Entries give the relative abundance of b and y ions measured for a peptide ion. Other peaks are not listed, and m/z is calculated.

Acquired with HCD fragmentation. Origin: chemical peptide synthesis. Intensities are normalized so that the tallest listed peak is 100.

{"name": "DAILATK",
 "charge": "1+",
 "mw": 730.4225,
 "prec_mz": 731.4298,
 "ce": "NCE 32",
 "msms": [[147.1128, 8, "y1"], [187.0713, 12, "b2"], [248.1605, 30, "y2"], [300.1554, 100, "b3"], [319.1976, 45, "y3"], [413.2395, 43, "b4"], [432.2816, 38, "y4"], [484.2766, 18, "b5"], [545.3657, 11, "y5"], [585.3243, 5, "b6"], [616.4028, 8, "y6"]]}

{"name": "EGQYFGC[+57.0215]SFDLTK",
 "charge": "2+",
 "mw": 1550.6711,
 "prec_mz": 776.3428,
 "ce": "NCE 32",
 "msms": [[147.1128, 13, "y1"], [187.0713, 4, "b2"], [248.1605, 24, "y2"], [315.1299, 50, "b3"], [361.2445, 21, "y3"], [476.2715, 20, "y4"], [478.1932, 9, "b4"], [537.7499, 1, "y9^2+"], [623.3399, 11, "y5"], [625.2617, 2, "b5"], [710.3719, 23, "y6"], [870.4026, 16, "y7"], [927.4241, 100, "y8"], [1074.4924, 63, "y9"], [1237.5558, 30, "y10"]]}

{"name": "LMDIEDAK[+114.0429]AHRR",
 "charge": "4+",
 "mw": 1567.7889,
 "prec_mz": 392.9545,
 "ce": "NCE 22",
 "msms": [[175.1190, 2, "y1"], [245.1318, 8, "b2"], [270.1617, 4, "y4^2+"], [284.8352, 4, "y6^3+"], [323.1775, 3, "y7^3+"], [360.1588, 18, "b3"], [366.1917, 1, "y8^3+"], [391.2306, 12, "y5^2+"], [403.8864, 6, "y9^3+"], [426.7492, 25, "y6^2+"], [442.2287, 12, "y10^3+"], [473.2428, 7, "b4"], [484.2627, 74, "y7^2+"], [485.9089, 25, "y11^3+"], [548.7839, 100, "y8^2+"], [602.2854, 1, "b5"], [605.3260, 30, "y9^2+"], [662.8395, 50, "y10^2+"], [717.3124, 2, "b6"]]}

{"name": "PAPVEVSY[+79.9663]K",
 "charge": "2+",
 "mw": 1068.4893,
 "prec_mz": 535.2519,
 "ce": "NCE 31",
 "msms": [[147.1128, 3, "y1"], [169.0972, 31, "b2"], [266.1499, 2, "b3"], [365.2183, 2, "b4"], [390.1425, 7, "y2"], [451.2070, 100, "y7^2+"], [477.1745, 22, "y3"], [486.7255, 8, "y8^2+"], [494.2609, 2, "b5"], [576.2429, 20, "y4"], [705.2855, 39, "y5"], [804.3539, 21, "y6"], [901.4067, 61, "y7"], [972.4438, 9, "y8"]]}

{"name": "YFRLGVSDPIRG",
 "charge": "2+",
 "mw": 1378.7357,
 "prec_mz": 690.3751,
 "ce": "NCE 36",
 "msms": [[232.1404, 4, "y2"], [311.1390, 3, "b2"], [442.2773, 100, "y4"], [467.2401, 6, "b3"], [469.7402, 2, "b8^2+"], [535.3093, 1, "y10^2+"], [637.3456, 1, "b5"], [644.3362, 3, "y6"], [652.8591, 2, "b11^2+"], [736.4141, 1, "b6"], [743.4046, 2, "y7"], [800.4261, 9, "y8"], [823.4461, 2, "b7"], [913.5101, 10, "y9"], [938.4730, 75, "b8"], [1035.5258, 1, "b9"]]}

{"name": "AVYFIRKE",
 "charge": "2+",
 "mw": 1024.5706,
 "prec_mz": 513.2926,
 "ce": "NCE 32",
 "msms": [[148.0604, 2, "y1"], [171.1128, 20, "b2"], [276.1554, 3, "y2"], [334.1761, 7, "b3"], [346.7081, 6, "y5^2+"], [428.2398, 47, "y6^2+"], [432.2565, 8, "y3"], [477.7740, 7, "y7^2+"], [545.3406, 35, "y4"], [692.4090, 56, "y5"], [750.4297, 1, "b6"], [855.4723, 100, "y6"], [954.5407, 3, "y7"]]}